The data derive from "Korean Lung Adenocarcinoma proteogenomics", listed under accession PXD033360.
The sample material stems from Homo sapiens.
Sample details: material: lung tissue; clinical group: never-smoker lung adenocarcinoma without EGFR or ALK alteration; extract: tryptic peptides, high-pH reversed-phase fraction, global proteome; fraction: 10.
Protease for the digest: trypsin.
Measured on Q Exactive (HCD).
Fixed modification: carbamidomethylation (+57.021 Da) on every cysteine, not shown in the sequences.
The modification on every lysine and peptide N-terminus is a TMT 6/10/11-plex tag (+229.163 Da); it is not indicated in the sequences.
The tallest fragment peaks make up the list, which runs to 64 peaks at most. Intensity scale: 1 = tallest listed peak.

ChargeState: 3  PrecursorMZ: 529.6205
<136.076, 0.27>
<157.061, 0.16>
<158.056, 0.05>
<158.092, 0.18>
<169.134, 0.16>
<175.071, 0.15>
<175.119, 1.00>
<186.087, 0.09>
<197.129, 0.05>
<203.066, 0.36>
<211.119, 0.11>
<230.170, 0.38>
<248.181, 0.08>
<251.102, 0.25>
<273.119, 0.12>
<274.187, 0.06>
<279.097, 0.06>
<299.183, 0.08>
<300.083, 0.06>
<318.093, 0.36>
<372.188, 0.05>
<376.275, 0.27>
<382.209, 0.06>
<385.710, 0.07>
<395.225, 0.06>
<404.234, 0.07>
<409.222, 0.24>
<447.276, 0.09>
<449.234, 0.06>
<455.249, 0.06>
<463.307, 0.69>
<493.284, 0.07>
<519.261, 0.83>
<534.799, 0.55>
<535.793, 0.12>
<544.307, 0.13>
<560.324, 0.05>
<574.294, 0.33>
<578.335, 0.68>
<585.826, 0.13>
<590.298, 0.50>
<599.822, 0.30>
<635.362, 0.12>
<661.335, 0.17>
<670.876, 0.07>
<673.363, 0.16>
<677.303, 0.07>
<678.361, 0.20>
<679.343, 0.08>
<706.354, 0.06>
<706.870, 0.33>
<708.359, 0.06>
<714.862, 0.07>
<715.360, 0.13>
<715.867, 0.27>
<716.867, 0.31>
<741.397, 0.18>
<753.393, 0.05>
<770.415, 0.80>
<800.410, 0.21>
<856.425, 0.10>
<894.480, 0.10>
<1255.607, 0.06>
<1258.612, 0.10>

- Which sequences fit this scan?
  SSDAARPVGQVDR
Estimated confidence: confident, 99%
Also possible: none close

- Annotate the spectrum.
  158.09 (y1-NH3); 169.13 (int(PV-CO)); 175.07 (int(SD-CO)); 175.12 (y1); 186.09 (int(GQ)); 197.13 (int(PV)); 203.07 (int(SD)); 230.17 (intact tag); 273.12 (y2-NH3); 299.18 (int(AAR)); 372.19 (y3-NH3); 382.21 (int(PVGQ)); 385.71 (y7(2+)); 404.23 (b2); 409.22 (b6(2+)); 449.23 (b7-NH3(2+)); 455.25 (y8-NH3(2+)); 519.26 (b3); 534.80 (y10(2+)); 535.79 (b9(2+)); 574.29 (y5); 590.30 (b4); 599.82 (b10(2+)); 661.34 (b5); 673.36 (y6); 706.87 (b12(2+)); 753.39 (y7-NH3); 770.42 (y7); 800.41 (b6-NH3)

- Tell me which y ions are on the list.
  y1, y5, y6, y7 and y10.

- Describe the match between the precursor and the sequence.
  The error is +1.4 ppm relative to the theoretical m/z of 529.6198.